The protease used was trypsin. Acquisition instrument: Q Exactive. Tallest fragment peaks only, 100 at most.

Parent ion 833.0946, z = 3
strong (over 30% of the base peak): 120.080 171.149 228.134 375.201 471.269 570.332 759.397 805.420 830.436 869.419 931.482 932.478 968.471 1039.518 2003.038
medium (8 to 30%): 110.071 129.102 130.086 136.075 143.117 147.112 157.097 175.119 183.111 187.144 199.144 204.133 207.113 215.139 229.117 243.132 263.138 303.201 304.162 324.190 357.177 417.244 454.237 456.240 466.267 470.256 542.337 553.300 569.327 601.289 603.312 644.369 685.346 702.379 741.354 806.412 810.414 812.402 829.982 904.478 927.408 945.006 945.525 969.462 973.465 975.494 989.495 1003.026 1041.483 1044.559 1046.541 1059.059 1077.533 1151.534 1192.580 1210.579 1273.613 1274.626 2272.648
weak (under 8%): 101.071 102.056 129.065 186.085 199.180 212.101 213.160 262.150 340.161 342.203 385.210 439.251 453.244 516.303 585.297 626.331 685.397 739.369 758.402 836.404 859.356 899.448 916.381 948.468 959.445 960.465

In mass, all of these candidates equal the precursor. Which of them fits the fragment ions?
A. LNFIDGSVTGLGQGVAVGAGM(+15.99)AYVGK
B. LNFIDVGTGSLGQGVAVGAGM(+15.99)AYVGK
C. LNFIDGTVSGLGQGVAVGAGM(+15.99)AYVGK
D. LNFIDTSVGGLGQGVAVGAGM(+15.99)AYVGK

Best fit: B
Count the b and y ions that match: 13 for A, 15 for B, 13 for C and 13 for D.

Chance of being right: 99%
Annotated peaks:
  101.071 imm Q
  120.080 imm F
  129.102 y1-H2O
  130.086 y1-NH3
  136.075 imm Y
  147.112 y1
  186.085 internal GAG
  204.133 y2
  228.134 b2
  303.201 y3
  375.201 b3
  466.267 y4
  585.297 b5-H2O
  603.312 b5
  685.346 b6-NH3
  702.379 b6
  741.354 y7
  759.397 b7
  805.420 y9-CH4SO
  810.414 y18-H2O²⁺
  812.402 y8
  869.419 y9
  899.448 b9-H2O
  968.471 y10
  1039.518 y11
  1192.580 y25²⁺